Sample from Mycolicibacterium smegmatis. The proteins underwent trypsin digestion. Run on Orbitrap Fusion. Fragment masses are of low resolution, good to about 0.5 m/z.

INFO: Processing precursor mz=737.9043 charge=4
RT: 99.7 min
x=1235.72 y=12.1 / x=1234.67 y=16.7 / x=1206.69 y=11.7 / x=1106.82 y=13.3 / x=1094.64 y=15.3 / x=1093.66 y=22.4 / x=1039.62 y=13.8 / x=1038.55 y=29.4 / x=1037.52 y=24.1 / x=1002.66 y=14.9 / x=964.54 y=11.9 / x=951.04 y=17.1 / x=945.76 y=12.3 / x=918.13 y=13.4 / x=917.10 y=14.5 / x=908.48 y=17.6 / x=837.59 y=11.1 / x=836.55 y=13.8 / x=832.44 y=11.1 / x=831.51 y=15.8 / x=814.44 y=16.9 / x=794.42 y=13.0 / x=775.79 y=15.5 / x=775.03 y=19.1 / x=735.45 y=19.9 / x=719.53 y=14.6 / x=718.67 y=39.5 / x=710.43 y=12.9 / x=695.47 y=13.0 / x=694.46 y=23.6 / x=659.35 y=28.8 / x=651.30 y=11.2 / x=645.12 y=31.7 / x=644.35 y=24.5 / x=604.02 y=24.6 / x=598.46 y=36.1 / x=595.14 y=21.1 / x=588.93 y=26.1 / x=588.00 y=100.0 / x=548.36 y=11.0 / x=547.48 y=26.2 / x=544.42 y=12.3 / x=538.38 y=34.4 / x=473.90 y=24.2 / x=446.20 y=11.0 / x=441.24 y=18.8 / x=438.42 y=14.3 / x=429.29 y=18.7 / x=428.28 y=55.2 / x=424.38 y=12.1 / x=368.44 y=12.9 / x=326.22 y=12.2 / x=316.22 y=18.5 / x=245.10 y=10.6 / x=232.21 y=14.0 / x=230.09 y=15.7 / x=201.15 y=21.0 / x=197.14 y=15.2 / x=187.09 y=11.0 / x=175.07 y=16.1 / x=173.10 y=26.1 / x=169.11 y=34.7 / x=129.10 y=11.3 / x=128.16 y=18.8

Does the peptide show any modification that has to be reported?
No, none.

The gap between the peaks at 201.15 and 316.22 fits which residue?
The distance between the peaks is 115.07, which fits the residue mass of aspartate (D), 115.03.

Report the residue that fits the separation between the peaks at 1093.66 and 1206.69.
The residue mass of leucine or isoleucine (L/I) is 113.08, which matches the gap of 113.03.

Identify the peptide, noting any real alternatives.
VTDVSHVHALDLLLTQLEQTHGLPVGR (prob. 99%)

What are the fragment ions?
* 173.10 = a2
* 175.07 = y1
* 201.15 = b2
* 232.21 = y2
* 316.22 = b3
* 368.44 = y7++
* 428.28 = y4
* 429.29 = y4 M+1
* 438.42 = b8++
* 547.48 = y10++
* 588.00 = b11++
* 598.46 = y6
* 604.02 = y11++
* 644.35 = b12++
* 718.67 = y13++
* 735.45 = y7
* 775.03 = y14++
* 831.51 = y15++
* 836.55 = y8
* 917.10 = y25+++
* 945.76 = y17++
* 964.54 = y9
* 1037.52 = y19++
* 1093.66 = y10
* 1094.64 = y10 M+1
* 1206.69 = y11

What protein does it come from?
Citrate (Pro-3S)-lyase (MSMEI_4937, I7GDG4), residues 111 to 137; number of other genes with the same peptide: 1.

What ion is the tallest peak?
It is b11++ at m/z 588.00: the first 11 residues (VTDVSHVHALD), charge 2+.

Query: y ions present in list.
y1, y2, y4, y6, y7, y8, y9, y10, y11, y13, y14, y15, y17, y19 and y25.